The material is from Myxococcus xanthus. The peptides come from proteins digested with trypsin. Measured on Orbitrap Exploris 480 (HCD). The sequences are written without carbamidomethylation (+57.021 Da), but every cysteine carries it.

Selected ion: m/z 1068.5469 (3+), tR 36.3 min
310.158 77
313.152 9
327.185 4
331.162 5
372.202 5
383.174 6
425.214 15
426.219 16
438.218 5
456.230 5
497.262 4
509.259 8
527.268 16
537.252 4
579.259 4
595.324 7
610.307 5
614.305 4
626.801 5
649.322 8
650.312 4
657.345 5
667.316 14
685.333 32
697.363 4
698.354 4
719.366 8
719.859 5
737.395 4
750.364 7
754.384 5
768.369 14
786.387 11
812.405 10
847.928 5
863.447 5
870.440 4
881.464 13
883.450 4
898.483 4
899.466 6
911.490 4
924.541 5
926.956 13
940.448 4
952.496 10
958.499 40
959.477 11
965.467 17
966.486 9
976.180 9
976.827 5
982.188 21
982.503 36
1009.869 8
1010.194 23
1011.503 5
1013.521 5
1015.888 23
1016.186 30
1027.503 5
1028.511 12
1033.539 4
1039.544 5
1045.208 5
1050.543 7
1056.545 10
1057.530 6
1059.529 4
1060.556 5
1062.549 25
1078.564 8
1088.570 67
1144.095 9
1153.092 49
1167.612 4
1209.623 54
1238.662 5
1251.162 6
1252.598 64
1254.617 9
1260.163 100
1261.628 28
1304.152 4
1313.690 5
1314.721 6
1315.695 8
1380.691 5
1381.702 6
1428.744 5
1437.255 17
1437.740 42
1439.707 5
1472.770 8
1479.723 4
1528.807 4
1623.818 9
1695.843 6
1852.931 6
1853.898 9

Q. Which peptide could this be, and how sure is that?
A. ASTAK(+226.08)TIEPIISAAWGKPQSWTLDSYR [very likely]

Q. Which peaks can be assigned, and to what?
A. 313.152: b4-H2O | 331.162: b4 | 372.202: internal WGK | 425.214: y3 | 426.219: internal AK(+226.08) | 438.218: internal K(+226.08)T-H2O | 456.230: internal K(+226.08)T | 509.259: internal TAK(+226.08)-H2O | 527.268: internal TAK(+226.08) | 614.305: internal STAK(+226.08) | 626.801: y10²⁺ | 657.345: a5 | 667.316: b5-H2O | 685.333: b5 | 698.354: internal K(+226.08)TIE | 719.366: y12²⁺ | 754.384: y6 | 768.369: b6-H2O | 786.387: b6 | 812.405: y13²⁺ | 847.928: y14²⁺ | 881.464: b7-H2O | 883.450: y15²⁺ | 899.466: b7 | 926.956: y16²⁺ | 940.448: y7 | 1011.503: b8-NH3 | 1027.503: y8 | 1028.511: b8 | 1062.549: prec-H2O³⁺ | 1088.570: y19²⁺ | 1144.095: y20-H2O²⁺ | 1153.092: y20²⁺ | 1209.623: y21²⁺ | 1238.662: b10 | 1251.162: y22-H2O²⁺ | 1252.598: y10 | 1260.163: y22²⁺ | 1380.691: y11 | 1381.702: b24-NH3²⁺ | 1428.744: y23-NH3²⁺ | 1437.255: y23²⁺ | 1437.740: y12 | 1472.770: y24²⁺ | 1623.818: y13 | 1852.931: y16

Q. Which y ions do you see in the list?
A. y3, y6, y7, y8, y10, y11, y12, y13, y14, y15, y16, y19, y20, y21, y22, y23 and y24.